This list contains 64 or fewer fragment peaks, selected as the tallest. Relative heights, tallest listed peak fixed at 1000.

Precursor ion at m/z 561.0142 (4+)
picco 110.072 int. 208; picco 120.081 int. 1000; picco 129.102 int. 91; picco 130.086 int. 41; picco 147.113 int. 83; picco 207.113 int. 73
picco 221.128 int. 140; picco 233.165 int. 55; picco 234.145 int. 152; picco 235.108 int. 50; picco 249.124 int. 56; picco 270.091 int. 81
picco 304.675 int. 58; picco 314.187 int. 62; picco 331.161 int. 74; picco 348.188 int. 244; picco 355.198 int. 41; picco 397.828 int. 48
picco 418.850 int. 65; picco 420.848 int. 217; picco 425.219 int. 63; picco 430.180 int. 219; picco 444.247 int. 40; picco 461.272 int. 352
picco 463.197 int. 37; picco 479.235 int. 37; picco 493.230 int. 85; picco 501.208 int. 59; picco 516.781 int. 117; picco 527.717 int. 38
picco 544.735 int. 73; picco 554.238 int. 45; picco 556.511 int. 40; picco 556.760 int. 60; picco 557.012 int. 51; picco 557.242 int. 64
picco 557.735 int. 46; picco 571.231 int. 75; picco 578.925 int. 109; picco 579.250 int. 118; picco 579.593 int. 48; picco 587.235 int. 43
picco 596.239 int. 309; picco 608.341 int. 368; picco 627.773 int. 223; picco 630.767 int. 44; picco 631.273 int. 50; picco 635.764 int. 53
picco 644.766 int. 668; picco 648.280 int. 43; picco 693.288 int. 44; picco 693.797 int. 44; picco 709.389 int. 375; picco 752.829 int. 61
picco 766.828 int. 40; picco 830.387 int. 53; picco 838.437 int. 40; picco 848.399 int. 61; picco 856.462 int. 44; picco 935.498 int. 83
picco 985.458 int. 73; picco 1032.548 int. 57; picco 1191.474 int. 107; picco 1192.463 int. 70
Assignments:
y1	147.113
y2	234.145
y3	348.188
y4	461.272
y5	608.341
y5^2	304.675
y6	709.389
y6^2	355.198
y7	856.462
b2	235.108
b4	501.208
b5	648.280
b7	848.399
b8	985.458
b8^2	493.230
b9^2	544.735
b10	1191.474
b10^2	596.239
b10^3	397.828
b11^2	644.766
b11^3	430.180
b12^2	693.288
b13^2	766.828
y1-18	129.102
y1-17	130.086
y3-17	331.161
y4-17	444.247
y8-18	935.498
y9-18	1032.548
y9-18^2	516.781
b7-18	830.387
b10-18^2	587.235
b11-18^2	635.764
a2	207.113
precursor-18^4	556.511
precursor-17^4	556.760
int. FT-28	221.128
int. FT	249.124
imm(H)	110.072
imm(F)	120.081
precursor-17^4+i	557.012
Possible peptides: {"FSEHFSIHCCPPFTFLNSK": 0.99}
Modified residues: none; Calculated monoisotopic mass: 2240.0183 Da; Bond coverage: 15 of 18; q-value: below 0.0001; Protein match: Myelin-associated oligodendrocyte basic protein (Mobp, Q9D2P8); Position in protein: 18-36

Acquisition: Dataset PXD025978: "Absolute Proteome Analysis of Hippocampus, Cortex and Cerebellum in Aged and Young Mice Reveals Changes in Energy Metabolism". Source species: Mus musculus. The sample: strain: C57BL/10J; extract: SDS lysate, MED FASP LysC and trypsin digest. The digesting enzyme was trypsin. Tandem mass spectra were obtained on Q Exactive HF by means of HCD fragmentation.